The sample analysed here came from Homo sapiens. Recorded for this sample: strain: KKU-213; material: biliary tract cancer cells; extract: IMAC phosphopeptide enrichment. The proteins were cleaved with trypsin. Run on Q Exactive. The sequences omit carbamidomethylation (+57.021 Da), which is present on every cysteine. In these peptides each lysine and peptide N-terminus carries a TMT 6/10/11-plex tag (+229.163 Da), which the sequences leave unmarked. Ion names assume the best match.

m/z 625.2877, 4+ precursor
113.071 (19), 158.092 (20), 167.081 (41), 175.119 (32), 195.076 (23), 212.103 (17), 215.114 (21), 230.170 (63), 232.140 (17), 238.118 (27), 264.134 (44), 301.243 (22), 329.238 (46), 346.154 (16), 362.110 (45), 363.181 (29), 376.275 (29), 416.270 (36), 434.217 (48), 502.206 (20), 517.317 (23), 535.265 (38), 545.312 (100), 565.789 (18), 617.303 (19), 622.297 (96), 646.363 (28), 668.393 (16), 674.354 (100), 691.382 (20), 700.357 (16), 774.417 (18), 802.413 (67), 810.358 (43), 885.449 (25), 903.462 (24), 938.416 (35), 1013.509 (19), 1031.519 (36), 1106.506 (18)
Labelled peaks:
y(1) +R: 175.119
y(2) +G: 232.140
y(3) +M: 363.181
y(4) +A: 434.217
y(5) +T: 535.265
y(6) +S: 622.297
y(8) +GM: 810.358
y(10) +GA: 938.416
y(12) +PA: 1106.506
b(1) +V: 329.238
b(2) +S: 416.270
b(3) +E: 545.312
b(4) +E: 674.354
b(5) +Q: 802.413
b(6) +T: 903.462
b(7) +Q: 1031.519
y(1)-NH3: 158.092
y(2)-NH3: 215.114
y(3)-NH3: 346.154
b(6)-H2O: 885.449
b(7)-H2O: 1013.509
a(1): 301.243
a(3): 517.317
a(4): 646.363
a(5): 774.417
int. PPS[Phospho]: 362.110
tag ion: 230.170
Possible sequences:
1. VSEEQTQPPS[Phospho]PAGAGMSTAMGR (0.99)
Modifications: phosphorylation on S10
Chemical formula: C96[13C]4H166N28[15N]O39PS2
Monoisotopic mass: 2497.1181 Da
Protein: Gamma-interferon-inducible protein 16 (IFI16, Q16666)
Position in protein: 144-165
Taxon: Homo sapiens
Measured neutral mass: 2497.122 Da
Residues the ladder does not order: P8-S10, P11-A12, G13-A14, G15-M16